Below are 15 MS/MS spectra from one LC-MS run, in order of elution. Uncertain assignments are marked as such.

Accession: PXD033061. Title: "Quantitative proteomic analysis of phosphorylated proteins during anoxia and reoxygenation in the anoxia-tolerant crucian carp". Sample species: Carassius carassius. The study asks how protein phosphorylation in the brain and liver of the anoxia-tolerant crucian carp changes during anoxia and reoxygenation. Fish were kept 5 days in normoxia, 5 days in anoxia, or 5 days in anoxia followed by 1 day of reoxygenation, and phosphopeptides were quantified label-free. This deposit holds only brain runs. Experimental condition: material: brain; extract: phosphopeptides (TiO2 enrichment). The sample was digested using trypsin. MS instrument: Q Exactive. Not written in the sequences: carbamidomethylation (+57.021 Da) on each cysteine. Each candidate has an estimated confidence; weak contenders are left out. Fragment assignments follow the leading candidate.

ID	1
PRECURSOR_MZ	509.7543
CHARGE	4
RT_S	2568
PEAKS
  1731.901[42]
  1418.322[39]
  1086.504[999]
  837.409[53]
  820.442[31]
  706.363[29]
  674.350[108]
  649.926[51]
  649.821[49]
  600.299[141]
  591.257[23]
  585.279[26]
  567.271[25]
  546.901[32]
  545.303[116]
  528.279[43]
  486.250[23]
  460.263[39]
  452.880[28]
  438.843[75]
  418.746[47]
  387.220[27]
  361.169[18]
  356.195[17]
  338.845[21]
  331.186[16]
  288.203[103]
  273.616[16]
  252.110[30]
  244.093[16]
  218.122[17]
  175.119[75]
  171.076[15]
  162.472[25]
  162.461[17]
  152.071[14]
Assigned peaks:
- 175.119: y1
- 244.093: int. NE
- 252.110: b2
- 288.203: y2
- 361.169: b6++
- 486.250: b8++
- 528.279: y4-NH3
- 545.303: y4
- 600.299: b10++
- 649.821: y10-NH3++
- 674.350: y5
- 706.363: int. PSRLHD
- 837.409: y6
- 1086.504: b9
Matches:
1. HNEPSRLHDLYEQEIR (secure)
Intensity explained: 74% | Residues whose order the peaks leave open: H1-N2, E3-R6, L7-H8, Q13-E14

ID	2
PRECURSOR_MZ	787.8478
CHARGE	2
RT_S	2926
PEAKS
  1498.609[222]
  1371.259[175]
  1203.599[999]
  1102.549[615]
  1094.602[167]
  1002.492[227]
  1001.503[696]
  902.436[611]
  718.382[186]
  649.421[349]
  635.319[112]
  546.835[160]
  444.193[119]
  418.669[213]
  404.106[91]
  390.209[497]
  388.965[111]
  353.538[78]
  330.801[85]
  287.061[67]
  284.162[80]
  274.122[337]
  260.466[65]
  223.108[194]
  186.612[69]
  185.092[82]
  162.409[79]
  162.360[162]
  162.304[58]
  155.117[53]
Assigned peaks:
- 274.122: b2
- 390.209: y3
- 718.382: y6
- 902.436: y8-H3PO4
- 1001.503: y9-H3PO4
- 1102.549: y10-H3PO4
- 1203.599: y11-H3PO4
Matches:
1. ICTTVS(ph)DTNIQSR (secure)
Intensity explained: 57% | Residues whose order the peaks leave open: I1-C2, T3-D7, T8-I10, Q11-R13

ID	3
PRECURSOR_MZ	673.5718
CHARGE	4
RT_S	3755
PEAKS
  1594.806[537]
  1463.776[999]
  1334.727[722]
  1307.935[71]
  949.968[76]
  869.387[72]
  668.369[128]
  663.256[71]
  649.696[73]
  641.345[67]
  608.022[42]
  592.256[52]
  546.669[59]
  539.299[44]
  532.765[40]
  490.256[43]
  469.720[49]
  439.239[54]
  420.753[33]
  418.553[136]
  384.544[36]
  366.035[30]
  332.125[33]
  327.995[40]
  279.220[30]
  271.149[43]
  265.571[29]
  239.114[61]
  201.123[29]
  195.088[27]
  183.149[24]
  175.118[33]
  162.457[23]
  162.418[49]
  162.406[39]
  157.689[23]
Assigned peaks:
- 175.118: y1
- 201.123: int. SL
- 271.149: b2
- 439.239: y7++
- 539.299: y9++
- 663.256: b6-H2O
- 1334.727: y12
- 1463.776: y13
- 1594.806: y14
Matches:
1. RNS(ph)VGSLDSTMEGSIISSPRPHQR (favoured)
2. RNSVGS(ph)LDSTMEGSIISSPRPHQR (outside chance)
3. RNSVGSLDS(ph)TMEGSIISSPRPHQR (outside chance)
Same sequence; the site is what is uncertain.

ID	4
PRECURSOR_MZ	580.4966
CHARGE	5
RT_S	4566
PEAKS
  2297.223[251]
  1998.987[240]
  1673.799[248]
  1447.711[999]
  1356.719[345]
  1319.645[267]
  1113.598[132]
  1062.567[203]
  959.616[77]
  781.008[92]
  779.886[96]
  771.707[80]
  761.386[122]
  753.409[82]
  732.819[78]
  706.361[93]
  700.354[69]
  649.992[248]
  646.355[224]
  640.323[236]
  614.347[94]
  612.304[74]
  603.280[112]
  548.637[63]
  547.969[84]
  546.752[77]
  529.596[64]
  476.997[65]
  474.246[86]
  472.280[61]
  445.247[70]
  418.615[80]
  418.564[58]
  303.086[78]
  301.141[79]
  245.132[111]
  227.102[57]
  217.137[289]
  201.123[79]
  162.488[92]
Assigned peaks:
- 217.137: a2
- 227.102: int. PE
- 245.132: b2
- 445.247: y8++
- 761.386: y7
- 771.707: y22+++
- 779.886: y15-H2O++
- 1319.645: y12
- 1447.711: y14
- 1673.799: y16
- 1998.987: y19
Matches:
1. MLEVLGEKPDLPEGASDDIKADASNRK (probable)
Intensity explained: 43% | Residues whose order the peaks leave open: M1-L2, E3-L5, G6-K8, P9-L11, P12-E13, G14-A15, S16-I19, A21-K27

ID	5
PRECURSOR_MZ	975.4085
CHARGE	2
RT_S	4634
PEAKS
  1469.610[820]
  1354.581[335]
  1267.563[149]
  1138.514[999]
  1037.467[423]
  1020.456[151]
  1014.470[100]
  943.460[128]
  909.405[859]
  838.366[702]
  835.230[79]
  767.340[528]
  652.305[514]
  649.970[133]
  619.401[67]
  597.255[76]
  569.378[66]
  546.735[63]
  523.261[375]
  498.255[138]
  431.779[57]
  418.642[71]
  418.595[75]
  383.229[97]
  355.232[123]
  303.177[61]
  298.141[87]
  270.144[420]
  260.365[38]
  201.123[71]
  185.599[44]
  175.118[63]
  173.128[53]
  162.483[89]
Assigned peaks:
- 173.128: a2
- 175.118: y1
- 201.123: b2
- 270.144: b3-H3PO4
- 303.177: y2
- 383.229: b4-H3PO4
- 498.255: b5-H3PO4
- 523.261: y4
- 652.305: y5
- 767.340: y6
- 838.366: y7
- 909.405: y8
- 1014.470: b10-H3PO4
- 1037.467: y9
- 1138.514: y10
- 1267.563: y11
- 1354.581: y12
- 1469.610: y13
Matches:
1. SLS(ph)IDSETQAADEGYQR (probable)
2. S(ph)LSIDSETQAADEGYQR (outside chance)
Same sequence; the site is what is uncertain.
Intensity explained: 83% | Residues whose order the peaks leave open: S1-L2, S3-I4, G14-Y15

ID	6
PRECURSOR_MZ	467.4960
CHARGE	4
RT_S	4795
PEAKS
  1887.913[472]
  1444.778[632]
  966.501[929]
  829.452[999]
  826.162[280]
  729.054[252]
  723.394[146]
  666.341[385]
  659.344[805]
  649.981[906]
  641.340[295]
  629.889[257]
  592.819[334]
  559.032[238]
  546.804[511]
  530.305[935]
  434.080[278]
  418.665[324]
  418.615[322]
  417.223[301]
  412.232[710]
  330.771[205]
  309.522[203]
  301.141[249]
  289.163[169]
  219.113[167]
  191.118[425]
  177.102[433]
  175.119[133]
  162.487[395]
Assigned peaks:
- 175.119: y1
- 191.118: a2
- 219.113: b2
- 289.163: y2
- 417.223: y3
- 530.305: y4
- 592.819: y10-H2O++
- 641.340: y5-H2O
- 659.344: y5
- 666.341: y11++
- 829.452: y7
- 966.501: y8
- 1444.778: y12
Matches:
1. FAGFIEHVHGLELQNR (secure)
Intensity explained: 51% | Residues whose order the peaks leave open: F1-A2, G3-F4, E6-V8, G10-L11

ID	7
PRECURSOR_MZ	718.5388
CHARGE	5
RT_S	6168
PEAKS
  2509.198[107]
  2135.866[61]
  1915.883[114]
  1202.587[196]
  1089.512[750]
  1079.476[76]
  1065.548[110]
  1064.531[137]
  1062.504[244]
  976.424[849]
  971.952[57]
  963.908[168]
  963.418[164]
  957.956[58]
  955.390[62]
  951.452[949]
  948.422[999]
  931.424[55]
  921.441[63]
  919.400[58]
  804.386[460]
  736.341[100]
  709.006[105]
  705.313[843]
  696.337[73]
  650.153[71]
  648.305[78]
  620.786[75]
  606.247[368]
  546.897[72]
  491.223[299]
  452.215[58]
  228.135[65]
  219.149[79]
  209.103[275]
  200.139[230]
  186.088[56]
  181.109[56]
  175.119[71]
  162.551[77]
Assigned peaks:
- 181.109: a2
- 209.103: b2
- 452.215: y4
- 648.305: b17+++
- 736.341: y6
- 921.441: b16++
- 948.422: y8
- 971.952: b17++
- 1062.504: b19-NH3++
- 1079.476: y9
Matches:
1. AHPNIHFSVM(ox)HPGWVDTPTIANAMPDFHSSMK (uncertain)

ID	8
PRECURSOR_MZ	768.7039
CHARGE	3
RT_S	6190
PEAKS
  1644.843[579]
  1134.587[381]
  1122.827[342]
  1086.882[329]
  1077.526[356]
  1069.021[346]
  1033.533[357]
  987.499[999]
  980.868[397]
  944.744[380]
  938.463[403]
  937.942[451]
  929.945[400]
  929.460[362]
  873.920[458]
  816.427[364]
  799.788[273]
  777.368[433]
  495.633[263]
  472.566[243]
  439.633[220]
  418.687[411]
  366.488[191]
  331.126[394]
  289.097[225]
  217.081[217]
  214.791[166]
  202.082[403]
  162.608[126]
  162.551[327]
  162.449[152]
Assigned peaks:
- 202.082: b2
- 331.126: b3
- 777.368: y7
- 816.427: y14++
- 873.920: y15++
- 929.460: y16-NH3++
- 937.942: y16++
- 987.499: y17++
- 1033.533: y9
Matches:
1. NSEVQDLQEEVQKGSEELSR (probable)
Intensity explained: 39% | Residues whose order the peaks leave open: N1-S2, L7-V11, Q12-K13, G14-R20

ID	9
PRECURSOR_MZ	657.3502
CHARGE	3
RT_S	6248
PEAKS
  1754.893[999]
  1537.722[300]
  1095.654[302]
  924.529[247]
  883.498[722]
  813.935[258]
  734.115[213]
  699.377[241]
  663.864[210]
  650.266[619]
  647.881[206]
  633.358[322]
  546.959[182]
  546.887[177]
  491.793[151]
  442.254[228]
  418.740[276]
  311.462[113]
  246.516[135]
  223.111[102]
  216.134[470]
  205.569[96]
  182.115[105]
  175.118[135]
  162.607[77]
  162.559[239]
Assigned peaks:
- 216.134: b2
- 442.254: y8++
- 491.793: y9++
- 633.358: y6
- 663.864: y12++
- 699.377: y13++
- 883.498: y8
- 1095.654: y10
- 1754.893: y16
Matches:
1. SKEEVACALVHILQSTGK (probable)
Intensity explained: 51% | Residues whose order the peaks leave open: S1-K2, E3-V5, C7-A8, H11-I12, L13-K18

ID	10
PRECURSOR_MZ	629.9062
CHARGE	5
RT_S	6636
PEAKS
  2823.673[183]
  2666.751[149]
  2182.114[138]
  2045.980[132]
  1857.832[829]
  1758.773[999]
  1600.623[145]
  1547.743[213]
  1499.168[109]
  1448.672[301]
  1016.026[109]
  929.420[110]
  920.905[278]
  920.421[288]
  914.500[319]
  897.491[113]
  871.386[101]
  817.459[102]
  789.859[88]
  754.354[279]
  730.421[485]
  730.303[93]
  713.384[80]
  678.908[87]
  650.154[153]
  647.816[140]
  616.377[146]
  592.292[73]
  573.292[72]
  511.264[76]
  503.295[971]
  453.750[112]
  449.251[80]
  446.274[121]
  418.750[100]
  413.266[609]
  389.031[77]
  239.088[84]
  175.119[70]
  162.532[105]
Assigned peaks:
- 175.119: y1
- 446.274: y4
- 449.251: y9-NH3++
- 503.295: y5
- 616.377: y6
- 713.384: y7-NH3
- 730.421: y7
- 817.459: y8
- 871.386: b14-NH3++
- 897.491: y9-NH3
- 914.500: y9
- 920.421: b15-H2O++
- 920.905: b15-NH3++
- 929.420: b15++
- 1758.773: b14
- 1857.832: b15
Matches:
1. EKGHEFMWNEHLGYVLTCPSNLGTGLR (probable)
Intensity explained: 58% | Residues whose order the peaks leave open: E1-Y14, L16-C18, T24-L26

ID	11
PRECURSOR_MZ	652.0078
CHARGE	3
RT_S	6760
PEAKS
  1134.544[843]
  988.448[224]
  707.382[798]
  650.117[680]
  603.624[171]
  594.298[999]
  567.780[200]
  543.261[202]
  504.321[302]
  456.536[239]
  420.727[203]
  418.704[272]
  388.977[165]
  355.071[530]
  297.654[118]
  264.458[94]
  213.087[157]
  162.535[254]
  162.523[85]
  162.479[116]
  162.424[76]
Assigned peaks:
- 213.087: int. PD
- 297.654: b5++
- 504.321: y4
- 567.780: y10++
- 594.298: b5
- 707.382: b6
- 1134.544: y10
Matches:
1. HTQVQILPDMGETPLFK (probable)
Intensity explained: 51% | Residues whose order the peaks leave open: H1-Q5, P8-T13, P14-K17

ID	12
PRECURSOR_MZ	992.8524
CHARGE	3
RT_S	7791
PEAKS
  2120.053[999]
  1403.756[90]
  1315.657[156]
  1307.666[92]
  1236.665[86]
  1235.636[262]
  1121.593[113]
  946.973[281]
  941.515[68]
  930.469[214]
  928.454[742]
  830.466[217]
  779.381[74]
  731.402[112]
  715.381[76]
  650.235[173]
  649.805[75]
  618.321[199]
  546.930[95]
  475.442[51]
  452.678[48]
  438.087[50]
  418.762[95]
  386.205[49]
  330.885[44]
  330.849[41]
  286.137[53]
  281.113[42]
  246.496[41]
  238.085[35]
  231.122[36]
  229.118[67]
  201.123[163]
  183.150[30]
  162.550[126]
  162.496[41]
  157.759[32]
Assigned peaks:
- 286.137: b5-H2O++
- 386.205: y3-NH3
- 618.321: y5
- 731.402: y6
- 830.466: y7
- 928.454: b8-NH3
- 941.515: y8-NH3
- 1121.593: y9
- 1235.636: y10
- 1315.657: b11
Matches:
1. (pyro)-QKHPDKEVEQLIELANYQVLSQQQK (probable)
Intensity explained: 38% | Residues whose order the peaks leave open: Q1-L11, I12-A15, Y17-Q18, S21-K25

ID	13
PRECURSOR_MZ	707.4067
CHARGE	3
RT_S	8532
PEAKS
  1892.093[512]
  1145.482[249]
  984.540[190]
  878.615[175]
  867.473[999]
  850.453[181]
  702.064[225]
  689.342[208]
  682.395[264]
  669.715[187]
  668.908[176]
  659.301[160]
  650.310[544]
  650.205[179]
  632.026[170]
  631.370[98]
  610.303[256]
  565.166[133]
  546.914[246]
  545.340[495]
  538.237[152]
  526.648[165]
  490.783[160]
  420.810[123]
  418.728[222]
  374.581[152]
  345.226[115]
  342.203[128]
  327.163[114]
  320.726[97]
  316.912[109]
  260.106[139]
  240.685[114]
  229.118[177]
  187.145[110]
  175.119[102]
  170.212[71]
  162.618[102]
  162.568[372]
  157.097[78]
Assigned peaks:
- 175.119: y1
- 229.118: b2
- 342.203: b3
- 345.226: y3
- 490.783: y9++
- 545.340: y5
- 631.370: y17+++
- 669.715: y18+++
- 682.395: y6
- 850.453: y8-NH3
- 867.473: y8
- 1892.093: y17
Matches:
1. IDIEDKIVTLLGQHSIIGR (probable)
Intensity explained: 40% | Residues whose order the peaks leave open: E4-L10, G12-Q13, S15-I16, I17-G18

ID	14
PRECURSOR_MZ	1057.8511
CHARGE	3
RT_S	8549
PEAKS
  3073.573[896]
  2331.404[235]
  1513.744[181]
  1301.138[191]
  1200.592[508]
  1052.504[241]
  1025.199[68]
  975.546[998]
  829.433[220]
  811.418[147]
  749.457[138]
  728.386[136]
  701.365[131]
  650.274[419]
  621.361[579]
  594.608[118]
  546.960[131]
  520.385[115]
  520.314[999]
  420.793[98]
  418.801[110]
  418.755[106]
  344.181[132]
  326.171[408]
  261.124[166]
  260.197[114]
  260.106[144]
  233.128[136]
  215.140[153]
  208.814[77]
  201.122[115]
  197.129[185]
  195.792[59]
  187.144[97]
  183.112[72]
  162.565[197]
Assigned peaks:
- 183.112: int. VT-H2O
- 187.144: a2
- 197.129: b2-H2O
- 201.122: int. VT
- 215.140: b2
- 233.128: int. PY-CO
- 260.106: int. MQ
- 260.197: y2
- 261.124: int. PY
- 326.171: b3-H2O
- 344.181: b3
- 520.314: y4
- 621.361: y5
- 749.457: y6
- 811.418: b7-H2O
- 829.433: b7
- 975.546: y8
- 1025.199: precursor-H3PO4+++
- 1200.592: b10
- 1513.744: b13-H2O
Matches:
1. ITELDKELEEVTMQLQDT(ph)PEKTPYIK (favoured)
2. ITELDKELEEVT(ph)MQLQDTPEKTPYIK (outside chance)
Same sequence; the site is what is uncertain.

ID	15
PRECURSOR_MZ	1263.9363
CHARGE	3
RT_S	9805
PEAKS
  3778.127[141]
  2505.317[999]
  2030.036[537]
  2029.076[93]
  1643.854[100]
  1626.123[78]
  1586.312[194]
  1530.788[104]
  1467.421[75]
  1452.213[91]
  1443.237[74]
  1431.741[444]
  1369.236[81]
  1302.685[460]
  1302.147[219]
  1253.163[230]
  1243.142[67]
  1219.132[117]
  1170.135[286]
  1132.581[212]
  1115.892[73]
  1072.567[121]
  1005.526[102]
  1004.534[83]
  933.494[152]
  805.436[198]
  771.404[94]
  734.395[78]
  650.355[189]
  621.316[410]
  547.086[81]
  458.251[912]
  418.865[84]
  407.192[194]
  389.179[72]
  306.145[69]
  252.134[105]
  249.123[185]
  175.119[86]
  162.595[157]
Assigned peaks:
- 175.119: y1
- 249.123: int. FT
- 306.145: b3
- 389.179: b4-H2O
- 407.192: b4
- 458.251: y3
- 621.316: y4
- 734.395: y5
- 771.404: b8-H2O
- 805.436: y6
- 933.494: y7
- 1004.534: y8
- 1132.581: y9
- 1170.135: y21++
- 1253.163: y23-H3PO4++
- 1302.147: y23++
- 1302.685: y11
- 1431.741: y12
- 1452.213: y27-H3PO4++
- 1530.788: y13
- 2030.036: y18
- 2505.317: y23-H3PO4
Matches:
1. SAFTPATLSGSS(ph)PS(ph)PVLGQGEKVEGLQAQALYPWR (favoured)
2. SAFTPATLS(ph)GSSPS(ph)PVLGQGEKVEGLQAQALYPWR (outside chance)
3. SAFTPATLSGS(ph)SPS(ph)PVLGQGEKVEGLQAQALYPWR (outside chance)
Same sequence; the site is what is uncertain.